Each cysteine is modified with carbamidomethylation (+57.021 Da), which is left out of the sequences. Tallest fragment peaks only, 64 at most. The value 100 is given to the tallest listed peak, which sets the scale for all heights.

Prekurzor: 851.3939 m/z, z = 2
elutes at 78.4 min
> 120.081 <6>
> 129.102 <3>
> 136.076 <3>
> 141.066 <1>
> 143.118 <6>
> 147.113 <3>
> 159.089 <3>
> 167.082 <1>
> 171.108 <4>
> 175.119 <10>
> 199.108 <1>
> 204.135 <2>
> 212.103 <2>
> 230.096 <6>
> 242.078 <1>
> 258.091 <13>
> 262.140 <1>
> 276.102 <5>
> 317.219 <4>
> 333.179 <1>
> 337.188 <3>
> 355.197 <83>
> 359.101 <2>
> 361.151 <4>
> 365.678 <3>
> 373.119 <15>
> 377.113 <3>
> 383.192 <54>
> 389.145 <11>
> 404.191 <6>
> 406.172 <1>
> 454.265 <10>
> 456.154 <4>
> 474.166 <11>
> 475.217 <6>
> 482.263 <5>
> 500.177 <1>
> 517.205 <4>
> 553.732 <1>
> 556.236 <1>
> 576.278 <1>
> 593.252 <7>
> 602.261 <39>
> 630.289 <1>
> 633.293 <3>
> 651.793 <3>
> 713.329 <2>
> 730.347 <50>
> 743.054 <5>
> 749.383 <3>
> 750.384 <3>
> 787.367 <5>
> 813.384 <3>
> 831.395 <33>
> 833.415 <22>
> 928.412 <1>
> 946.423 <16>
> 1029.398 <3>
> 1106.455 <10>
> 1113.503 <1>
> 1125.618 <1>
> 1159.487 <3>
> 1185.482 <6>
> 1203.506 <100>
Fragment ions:
m/z 175.119: y1
m/z 404.191: y4
m/z 576.278: y6
m/z 633.293: y7
m/z 730.347: y8
m/z 365.678: y8(2+)
m/z 831.395: y9
m/z 946.423: y10
m/z 1106.455: y11
m/z 553.732: y11(2+)
m/z 1203.506: y12
m/z 602.261: y12(2+)
m/z 651.793: y13(2+)
m/z 787.367: y16(2+)
m/z 713.329: y8-17
m/z 813.384: y9-18
m/z 928.412: y10-18
m/z 1185.482: y12-18
m/z 593.252: y12-18(2+)
m/z 212.103: b2-18
m/z 383.192: b4-17
m/z 482.263: b5-17
m/z 199.108: TP internal
m/z 230.096: PC-28 internal
m/z 258.091: PC internal
m/z 359.101: CDT-18 internal
m/z 373.119: PCD internal
m/z 377.113: CDT internal
m/z 474.166: PCDT internal
Best candidate: QTGLVPCDTPGTAGGDR
Conf.: 99%
Other contenders: none in contention
Theoretical neutral mass: 1700.7788 Da; Cleavages seen: 11 of 16; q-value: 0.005; From protein: Ecp2 effector protein-like domain-containing protein (CKM354_001128400, A0A9P3CWS1); Precursor neutral mass: 1700.773 Da; Residues the ladder does not order: T2-L4, T12-A13, G14-D16

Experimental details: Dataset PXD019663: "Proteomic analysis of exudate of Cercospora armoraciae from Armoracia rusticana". Sample: Cercospora armoraciae. Sample details: material: hyphal exudate droplets; medium: potato dextrose agar; time: 20 days growth. Digestion protease: trypsin. MS used: Orbitrap Fusion Lumos.